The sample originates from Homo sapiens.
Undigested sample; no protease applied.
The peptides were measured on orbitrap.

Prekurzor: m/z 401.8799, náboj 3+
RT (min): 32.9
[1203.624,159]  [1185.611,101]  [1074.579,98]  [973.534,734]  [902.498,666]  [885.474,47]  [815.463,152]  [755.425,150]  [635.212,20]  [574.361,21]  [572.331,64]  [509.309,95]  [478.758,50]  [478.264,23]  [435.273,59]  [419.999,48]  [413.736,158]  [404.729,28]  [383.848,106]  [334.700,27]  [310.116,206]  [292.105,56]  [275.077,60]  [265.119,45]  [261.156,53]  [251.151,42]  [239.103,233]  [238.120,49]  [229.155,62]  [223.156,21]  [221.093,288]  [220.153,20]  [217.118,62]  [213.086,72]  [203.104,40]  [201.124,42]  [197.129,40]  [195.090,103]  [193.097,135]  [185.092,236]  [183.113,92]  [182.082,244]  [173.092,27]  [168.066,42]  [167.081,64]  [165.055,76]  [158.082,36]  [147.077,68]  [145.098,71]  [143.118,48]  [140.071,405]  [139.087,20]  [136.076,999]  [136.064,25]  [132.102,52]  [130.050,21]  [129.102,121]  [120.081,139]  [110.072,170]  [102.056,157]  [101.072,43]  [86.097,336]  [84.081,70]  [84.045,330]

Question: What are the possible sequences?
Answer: ETASSRHLRF [confident, 99%]

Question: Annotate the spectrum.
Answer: 84.045 [imm E-H2O], 86.097 [imm L/I], 102.056 [a1], 110.072 [imm H], 120.081 [imm F], 203.104 [a2], 213.086 [b2-H2O], 435.273 [y3], 478.264 [y8-H2O²⁺], 478.758 [y8-NH3²⁺], 572.331 [y4], 815.463 [y6], 885.474 [y7-NH3], 902.498 [y7], 973.534 [y8], 1074.579 [y9], 1203.624 [prec]

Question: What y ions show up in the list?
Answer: y3, y4, y6, y7, y8 and y9.

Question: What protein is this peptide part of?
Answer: Leucine zipper protein 1 (LUZP1, Q86V48), residues 9 to 18.

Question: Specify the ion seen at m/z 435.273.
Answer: Peak m/z 435.273 -> y3: the last 3 residues (LRF), charge 1+.

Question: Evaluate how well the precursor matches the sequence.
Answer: Theoretical m/z 401.8791; mass error +1.9 ppm.